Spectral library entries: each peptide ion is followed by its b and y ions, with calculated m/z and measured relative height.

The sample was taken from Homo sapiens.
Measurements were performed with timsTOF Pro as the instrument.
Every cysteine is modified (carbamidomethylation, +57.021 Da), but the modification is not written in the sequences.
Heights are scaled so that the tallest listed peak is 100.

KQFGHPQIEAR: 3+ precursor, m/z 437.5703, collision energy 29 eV
246.156[62] y2
357.201[32] y6^2
375.199[24] y3
454.241[38] y8^2
461.251[15] b4
488.283[37] y4
527.775[34] y9^2
533.277[35] b9^2
598.310[15] b5
616.341[15] y5
713.394[100] y6
850.453[29] y7
907.474[27] y8

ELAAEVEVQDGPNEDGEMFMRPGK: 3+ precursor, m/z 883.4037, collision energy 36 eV
243.134[56] b2
314.171[48] b3
457.288[43] y4
514.251[55] b5
588.329[35] y5
613.319[100] b6
735.397[40] y6
742.362[58] b7
782.848[62] y14^2
840.361[60] y15^2
841.430[37] b8
866.438[49] y7
904.391[64] y16^2
953.925[55] y17^2
995.480[27] y8
1018.446[42] y18^2
1052.502[35] y9
1067.980[55] y19^2
1132.502[40] y20^2
1168.020[63] y21^2
1174.512[28] b21^2
1203.539[62] y22^2
1564.688[29] y14

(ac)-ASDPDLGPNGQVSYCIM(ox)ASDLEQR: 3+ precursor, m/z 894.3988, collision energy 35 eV
619.779[83] y10^2
701.310[86] y11^2
794.361[62] y13^2
795.352[100] b8
818.400[45] y7
1094.475[52] b11
1183.541[40] y21^2
1587.714[24] y13

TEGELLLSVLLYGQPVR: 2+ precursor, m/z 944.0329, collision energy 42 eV
371.240[100] y3
417.162[57] b4
499.299[50] y4
530.246[46] b5
556.320[83] y5
643.330[47] b6
719.383[51] y6
756.414[41] b7
832.468[63] y7
942.514[34] b9
945.552[60] y8
1044.620[20] y9
1055.598[28] b10
1131.652[69] y10
1244.736[56] y11
1357.820[78] y12

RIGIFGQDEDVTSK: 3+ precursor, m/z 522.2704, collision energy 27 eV
327.214[35] b3
335.193[38] y3
434.261[46] y4
440.298[100] b4
549.288[4] y5
587.366[49] b5
644.388[32] b6
678.330[15] y6
772.446[24] b7
793.357[38] y7
887.473[4] b8
921.416[28] y8
978.437[30] y9

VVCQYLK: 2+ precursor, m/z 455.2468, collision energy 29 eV
423.260[93] y3
487.233[60] b4
551.319[68] y4
711.349[100] y5
810.418[51] y6

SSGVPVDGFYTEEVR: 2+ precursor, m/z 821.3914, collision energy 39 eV
232.093[57] b3
331.161[64] b4
403.230[77] y3
428.214[76] b5
532.273[98] y4
633.320[80] y5
699.331[90] b8
796.384[18] y6
943.452[47] y7
1000.473[78] y8
1110.510[50] b11
1115.500[43] y9
1214.569[31] y10
1239.553[43] b12
1311.622[100] y11
1467.711[79] y13

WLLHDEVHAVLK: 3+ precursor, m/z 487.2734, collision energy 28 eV
260.197[65] y2
515.759[66] b8^2
524.283[14] y9^2
567.361[49] y5
580.825[100] y10^2
795.472[63] y7
893.452[27] b7
910.499[65] y8
1160.642[41] y10

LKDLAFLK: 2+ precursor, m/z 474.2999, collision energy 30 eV
260.197[70] y2
357.213[53] b3
407.265[100] y3
470.297[25] b4
478.302[22] y4
541.334[25] b5
591.386[81] y5
688.403[13] b6
706.413[67] y6
834.508[38] y7

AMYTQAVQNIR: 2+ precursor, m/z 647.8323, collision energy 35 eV
366.148[42] b3
402.246[100] y3
467.196[58] b4
530.305[57] y4
595.254[35] b5
629.373[68] y5
700.410[40] y6
828.469[7] y7
929.516[68] y8
1092.580[36] y9

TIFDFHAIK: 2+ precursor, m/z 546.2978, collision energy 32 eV
260.197[11] y2
331.234[28] y3
468.293[34] y4
477.234[7] b4
615.361[65] y5
730.388[62] y6
761.362[19] b6
832.399[17] b7
877.457[100] y7
990.541[10] y8

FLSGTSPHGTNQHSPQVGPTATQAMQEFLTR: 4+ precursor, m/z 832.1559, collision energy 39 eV
389.251[58] y3
462.734[42] y7^2
493.241[65] b10^2
498.253[40] y8^2
536.319[19] y4
614.291[40] b12^2
665.362[39] y5
726.337[37] b14^2
793.420[7] y6
825.419[100] y15^2
827.405[27] b8
888.427[56] b17^2
916.937[12] b18^2
924.461[59] y7
995.498[76] y8
1051.506[27] b21^2
1364.634[40] b13

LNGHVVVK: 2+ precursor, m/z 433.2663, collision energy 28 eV
422.215[85] b4
444.318[20] y4
521.283[96] b5
620.352[100] b6
638.398[61] y6
719.420[37] b7
752.441[83] y7